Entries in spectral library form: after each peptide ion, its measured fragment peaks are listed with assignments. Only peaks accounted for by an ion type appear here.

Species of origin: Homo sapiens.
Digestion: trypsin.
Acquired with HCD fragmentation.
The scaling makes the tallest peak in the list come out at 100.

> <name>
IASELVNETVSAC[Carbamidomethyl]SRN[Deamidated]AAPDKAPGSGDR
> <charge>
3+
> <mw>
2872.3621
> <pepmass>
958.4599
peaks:
157.133 26 [a2+]
175.119 51 [y1+]
185.128 21 [b2+]
272.162 10 [b3+]
288.117 7 [internal-ASE]
330.164 29 [y7++]
383.192 22 [b4-H2O+]
401.203 46 [b4+]
514.289 9 [b5+]
571.280 9 [y12++]
588.272 23 [y6+]
613.354 9 [b6+]
659.311 8 [y7+]
787.402 49 [y8+]
909.416 51 [y18++]
999.471 9 [y10+]
1000.459 12 [y20-H2O++]
1009.462 28 [y20++]
1073.980 11 [y21++]
1074.484 24 [y21++ iso1]
1131.013 100 [y22++]
1141.560 52 [y12+]
1172.024 10 [y23-NH3++]
1180.545 64 [y23++]
1228.582 8 [y24-NH3++]
1237.082 10 [y24++]
1256.577 8 [y13+]
1345.109 22 [y26++]
1380.644 8 [y27++]
Confidence: high

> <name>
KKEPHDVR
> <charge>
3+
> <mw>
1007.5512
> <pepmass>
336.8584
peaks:
101.108 4 [a1+]
102.055 9 [imm. E]
110.072 26 [imm. H]
112.087 10 [imm. R-NH3]
129.102 100 [b2++]
157.108 3 [y1-H2O+]
158.093 4 [y1-NH3+]
175.119 19 [y1+]
195.113 5 [y3++]
207.124 4 [internal-PH-CO]
227.103 2 [internal-EP]
235.119 9 [internal-PH]
240.134 21 [internal-KE-H2O]
240.170 5 [b2-NH3+]
253.094 4 [internal-HD]
257.160 4 [y2-NH3+]
258.144 9 [internal-KE]
263.639 26 [y4++]
274.187 66 [y2+]
302.164 4 [b5-NH3++]
303.163 2 [y5-H2O++]
310.679 2 [b5++]
312.167 44 [y5++]
331.182 39 [precursor-NH3+++]
350.145 8 [internal-PHD]
359.681 3 [b6-NH3++]
367.682 12 [y6-H2O++]
368.230 3 [b3-H2O+]
369.215 6 [b3-NH3+]
386.239 3 [b3+]
389.214 29 [y3+]
432.221 8 [y7-NH3++]
440.736 13 [y7++]
492.257 4 [internal-KEPH]
526.273 16 [y4+]
623.326 44 [y5+]
752.367 6 [y6+]
Confidence: high